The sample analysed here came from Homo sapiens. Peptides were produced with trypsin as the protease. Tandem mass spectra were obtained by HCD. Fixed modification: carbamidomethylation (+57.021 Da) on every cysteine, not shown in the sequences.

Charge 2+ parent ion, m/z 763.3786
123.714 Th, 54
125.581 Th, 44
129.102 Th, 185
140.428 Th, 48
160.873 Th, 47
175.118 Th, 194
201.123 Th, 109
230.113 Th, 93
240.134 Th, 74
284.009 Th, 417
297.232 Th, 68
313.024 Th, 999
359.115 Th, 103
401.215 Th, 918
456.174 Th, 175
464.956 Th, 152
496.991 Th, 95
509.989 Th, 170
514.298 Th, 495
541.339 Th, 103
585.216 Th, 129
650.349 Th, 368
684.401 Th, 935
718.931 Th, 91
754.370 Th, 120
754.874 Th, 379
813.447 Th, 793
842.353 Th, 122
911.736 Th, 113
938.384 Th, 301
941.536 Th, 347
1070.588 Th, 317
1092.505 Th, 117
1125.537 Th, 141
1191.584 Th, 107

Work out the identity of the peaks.
175.12 y1; 401.22 y3; 514.30 y4; 684.40 y6; 813.45 y7; 941.54 y8; 1070.59 y9; 650.35 y11(2+); 456.17 b4; 585.22 b5; 842.35 b7; 1125.54 b10; 754.37 prec-H2O(2+); 754.87 prec-NH3(2+); 230.11 int TQ

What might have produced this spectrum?
[Gln->pyro-Glu]-QDTQEKEGILPER
Probability correct: 99%

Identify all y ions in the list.
y1, y3, y4, y6, y7, y8, y9 and y11.

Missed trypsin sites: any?
Yes: after K6 (1 in all).

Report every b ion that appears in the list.
b4, b5, b7 and b10.

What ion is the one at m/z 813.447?
At m/z 813.447 the ion is y7, which denotes the last 7 residues (EGILPER), charge 1+.